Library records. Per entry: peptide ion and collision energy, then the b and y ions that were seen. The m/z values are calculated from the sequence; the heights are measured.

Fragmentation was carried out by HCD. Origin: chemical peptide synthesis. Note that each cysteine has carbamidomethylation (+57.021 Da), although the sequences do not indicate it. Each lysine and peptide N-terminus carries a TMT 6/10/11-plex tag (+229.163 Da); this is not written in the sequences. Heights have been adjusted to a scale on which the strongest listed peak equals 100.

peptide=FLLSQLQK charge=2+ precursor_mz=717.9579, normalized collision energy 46
	Peak: 376.276 / 37 y1
	Peak: 377.239 / 100 b1
	Peak: 490.323 / 67 b2
	Peak: 504.334 / 20 y2
	Peak: 603.407 / 28 b3
	Peak: 617.418 / 13 y3
	Peak: 690.439 / 19 b4
	Peak: 745.477 / 4 y4
	Peak: 818.497 / 13 b5
	Peak: 832.509 / 10 y5
	Peak: 931.581 / 3 b6
	Peak: 945.593 / 4 y6
	Peak: 1058.677 / 2 y7
	Peak: 1059.640 / 2 b7

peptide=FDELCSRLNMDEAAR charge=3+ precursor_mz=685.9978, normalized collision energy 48
	Peak: 175.119 / 100 y1
	Peak: 246.156 / 9 y2
	Peak: 317.193 / 32 y3
	Peak: 377.239 / 13 b1
	Peak: 446.236 / 46 y4
	Peak: 492.266 / 62 b2
	Peak: 561.263 / 7 y5
	Peak: 569.282 / 5 b7(2+)
	Peak: 621.308 / 58 b3
	Peak: 682.845 / 4 b9(2+)
	Peak: 692.303 / 5 y6
	Peak: 718.343 / 2 y12(2+)
	Peak: 734.392 / 15 b4
	Peak: 805.879 / 10 b11(2+)
	Peak: 806.346 / 9 y7
	Peak: 894.423 / 5 b5
	Peak: 919.430 / 6 y8
	Peak: 981.455 / 2 b6

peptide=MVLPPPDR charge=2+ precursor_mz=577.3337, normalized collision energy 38
	Peak: 175.119 / 78 y1
	Peak: 290.146 / 1 y2
	Peak: 361.211 / 41 b1
	Peak: 387.199 / 4 y3
	Peak: 460.279 / 59 b2
	Peak: 484.251 / 8 y4
	Peak: 573.363 / 100 b3
	Peak: 581.304 / 49 y5
	Peak: 670.416 / 3 b4
	Peak: 694.388 / 13 y6
	Peak: 793.457 / 14 y7
	Peak: 979.548 / 6 b7

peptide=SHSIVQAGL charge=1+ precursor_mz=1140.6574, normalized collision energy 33
	Peak: 317.202 / 16 b1
	Peak: 454.261 / 45 b2
	Peak: 541.293 / 96 b3
	Peak: 654.377 / 100 b4
	Peak: 753.446 / 92 b5
	Peak: 824.462 / 9 y8
	Peak: 881.504 / 84 b6
	Peak: 952.541 / 36 b7
	Peak: 1009.563 / 20 b8